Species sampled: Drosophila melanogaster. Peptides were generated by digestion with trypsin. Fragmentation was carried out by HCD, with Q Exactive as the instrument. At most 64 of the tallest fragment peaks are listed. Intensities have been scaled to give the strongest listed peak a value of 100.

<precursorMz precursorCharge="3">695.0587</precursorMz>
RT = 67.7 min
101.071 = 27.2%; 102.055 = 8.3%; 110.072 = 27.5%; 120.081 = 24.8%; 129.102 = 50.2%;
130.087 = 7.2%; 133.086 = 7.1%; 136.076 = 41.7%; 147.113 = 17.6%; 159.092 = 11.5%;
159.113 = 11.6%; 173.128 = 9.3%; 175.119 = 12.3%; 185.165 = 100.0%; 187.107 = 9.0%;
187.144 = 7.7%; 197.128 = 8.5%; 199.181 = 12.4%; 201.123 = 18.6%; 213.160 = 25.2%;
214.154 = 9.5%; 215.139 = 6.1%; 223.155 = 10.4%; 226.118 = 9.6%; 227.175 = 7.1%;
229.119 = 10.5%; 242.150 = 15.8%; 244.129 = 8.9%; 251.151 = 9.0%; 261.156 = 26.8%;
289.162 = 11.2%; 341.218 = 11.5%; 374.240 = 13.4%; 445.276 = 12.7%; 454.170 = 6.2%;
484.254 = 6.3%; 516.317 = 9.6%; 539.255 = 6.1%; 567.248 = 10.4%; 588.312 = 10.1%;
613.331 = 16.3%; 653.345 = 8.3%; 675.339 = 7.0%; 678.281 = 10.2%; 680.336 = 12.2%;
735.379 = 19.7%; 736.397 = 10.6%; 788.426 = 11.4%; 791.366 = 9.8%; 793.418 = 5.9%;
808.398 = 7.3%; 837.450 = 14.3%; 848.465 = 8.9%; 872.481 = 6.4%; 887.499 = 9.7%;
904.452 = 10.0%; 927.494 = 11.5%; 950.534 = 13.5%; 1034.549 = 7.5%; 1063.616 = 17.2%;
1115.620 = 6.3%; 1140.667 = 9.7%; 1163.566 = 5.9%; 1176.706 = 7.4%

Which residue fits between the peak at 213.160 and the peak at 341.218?
Difference 128.058, in line with glutamine (Q) (residue mass 128.059).

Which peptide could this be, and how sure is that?
VIQIDNSHIILTGYAALNK, 99%

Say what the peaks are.
y(1)+: 147.113
y(2)+: 261.156
y(3)+: 374.240
y(4)+: 445.276
y(5)+: 516.317
y(7)+: 736.397
y(8)+: 837.450
y(9)+: 950.534
y(10)+: 1063.616
y(11)+: 1176.706
b(2)+: 213.160
b(3)+: 341.218
y(1)-H2O+: 129.102
y(1)-NH3+: 130.087
y(2)-NH3+: 244.129
y(17)-NH3++: 927.494
b(10)-H2O+: 1115.620
a(2)+: 185.165
int. LT-CO: 187.144
int. LT-H2O: 197.128
int. II-CO: 199.181
int. ID-CO: 201.123
int. IQ-CO: 214.154
int. LT: 215.139
int. HI-CO: 223.155
int. II: 227.175
int. ID: 229.119
int. IQ: 242.150
int. HI: 251.151
int. DNSH: 454.170
imm. Q: 101.071
imm. H: 110.072
imm. Y: 136.076

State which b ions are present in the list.
b2 and b3.

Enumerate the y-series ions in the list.
y1, y2, y3, y4, y5, y7, y8, y9, y10 and y11.

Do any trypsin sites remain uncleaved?
Zero missed sites.

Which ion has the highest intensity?
The ion observed at m/z 185.165 is a(2)+. It represents the first 2 residues (VI), charge 1+, minus CO.